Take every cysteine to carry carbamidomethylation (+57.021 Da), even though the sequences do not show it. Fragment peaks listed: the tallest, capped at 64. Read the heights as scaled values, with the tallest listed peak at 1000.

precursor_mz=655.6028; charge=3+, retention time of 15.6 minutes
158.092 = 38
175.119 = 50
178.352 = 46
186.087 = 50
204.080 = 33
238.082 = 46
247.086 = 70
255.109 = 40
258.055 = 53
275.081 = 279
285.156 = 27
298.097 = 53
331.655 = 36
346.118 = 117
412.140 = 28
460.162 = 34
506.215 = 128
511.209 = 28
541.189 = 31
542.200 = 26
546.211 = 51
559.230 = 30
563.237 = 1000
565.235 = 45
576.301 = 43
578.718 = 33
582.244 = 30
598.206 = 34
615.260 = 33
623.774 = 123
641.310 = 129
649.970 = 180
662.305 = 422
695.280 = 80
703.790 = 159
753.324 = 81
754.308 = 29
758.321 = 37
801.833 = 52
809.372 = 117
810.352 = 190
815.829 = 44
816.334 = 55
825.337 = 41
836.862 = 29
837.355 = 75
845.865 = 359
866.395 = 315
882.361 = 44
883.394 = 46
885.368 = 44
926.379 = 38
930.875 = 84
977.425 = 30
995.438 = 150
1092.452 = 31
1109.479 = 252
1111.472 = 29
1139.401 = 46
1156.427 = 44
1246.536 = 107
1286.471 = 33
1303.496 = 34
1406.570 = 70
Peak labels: {"175.119": "y1+", "506.215": "y4+", "563.237": "y5+", "662.305": "y6+", "331.655": "y6++", "809.372": "y7+", "866.395": "y8+", "995.438": "y9+", "1109.479": "y10+", "1246.536": "y11+", "623.774": "y11++", "1406.570": "y12+", "703.790": "y12++", "753.324": "y13++", "810.352": "y14++", "845.865": "y15++", "275.081": "b2+", "346.118": "b3+", "460.162": "b4+", "559.230": "b5+", "1156.427": "b10+", "578.718": "b10++", "1303.496": "b11+", "815.829": "b15++", "158.092": "y1-NH3+", "546.211": "y5-NH3+", "977.425": "y9-H2O+", "1092.452": "y10-NH3+", "615.260": "y11-NH3++", "695.280": "y12-NH3++", "801.833": "y14-NH3++", "836.862": "y15-H2O++", "837.355": "y15-NH3++", "258.055": "b2-NH3+", "542.200": "b5-NH3+", "1139.401": "b10-NH3+", "1286.471": "b11-NH3+", "247.086": "a2+", "186.087": "AN internal", "285.156": "ANV internal", "298.097": "CH internal", "412.140": "CHN internal", "511.209": "NVCH internal", "816.334": "b15++ 13C"}
Top hit: NCANVCHNEGFVGGNCR 99%
Modified residues: only the fixed ones | Elemental formula: C76H117N29O27S3 | Monoisotopic mass: 1963.7836 Da | Precursor mass error: +1.5 ppm | Share of listed intensity explained: 83% | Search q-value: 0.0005 | Measured neutral mass: 1963.787 Da

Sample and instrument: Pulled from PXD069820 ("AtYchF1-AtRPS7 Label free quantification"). The sample material stems from Arabidopsis thaliana. Sample details: material: whole seedlings; time: 11 days old. Protease for the digest: trypsin. Instrument = Orbitrap Fusion Lumos; fragmentation = HCD.